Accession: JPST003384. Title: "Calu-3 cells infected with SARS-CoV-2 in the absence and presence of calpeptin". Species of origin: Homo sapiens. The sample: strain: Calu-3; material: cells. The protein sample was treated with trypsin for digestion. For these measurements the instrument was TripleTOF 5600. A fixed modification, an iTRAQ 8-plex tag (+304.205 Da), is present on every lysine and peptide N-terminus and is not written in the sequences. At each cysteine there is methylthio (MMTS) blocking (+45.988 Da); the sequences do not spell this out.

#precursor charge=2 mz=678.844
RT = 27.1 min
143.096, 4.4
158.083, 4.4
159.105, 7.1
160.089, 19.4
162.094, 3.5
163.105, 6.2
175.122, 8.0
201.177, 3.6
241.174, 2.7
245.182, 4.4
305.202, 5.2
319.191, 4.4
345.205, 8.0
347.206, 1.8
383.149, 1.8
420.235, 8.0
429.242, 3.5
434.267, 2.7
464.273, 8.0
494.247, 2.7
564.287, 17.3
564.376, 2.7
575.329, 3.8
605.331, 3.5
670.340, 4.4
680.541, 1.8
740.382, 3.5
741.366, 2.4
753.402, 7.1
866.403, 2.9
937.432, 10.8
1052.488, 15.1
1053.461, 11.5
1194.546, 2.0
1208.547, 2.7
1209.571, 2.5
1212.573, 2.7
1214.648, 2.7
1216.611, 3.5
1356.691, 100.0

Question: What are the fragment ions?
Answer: 175.122 [y1 +R] | 347.206 [y3 +AT] | 866.403 [y8] | 937.432 [y9 +A] | 420.235 [b1 +D] | 605.331 [b3 +AN] | 564.287 [y5-NH3] | 670.340 [parent-NH3²⁺]

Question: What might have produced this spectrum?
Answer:
* DANGNSFATR, probability 99%

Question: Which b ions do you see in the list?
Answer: b1 and b3.

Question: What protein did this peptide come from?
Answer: Small ribosomal subunit protein eS4, X isoform (RPS4X, P62701), residues 212 to 221 (other genes whose proteins hold it: 2).

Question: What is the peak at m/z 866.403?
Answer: The ion y8 accounts for m/z 866.403: the last 8 residues (NGNSFATR), charge 1+.

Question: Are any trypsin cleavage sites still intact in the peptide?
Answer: No, none.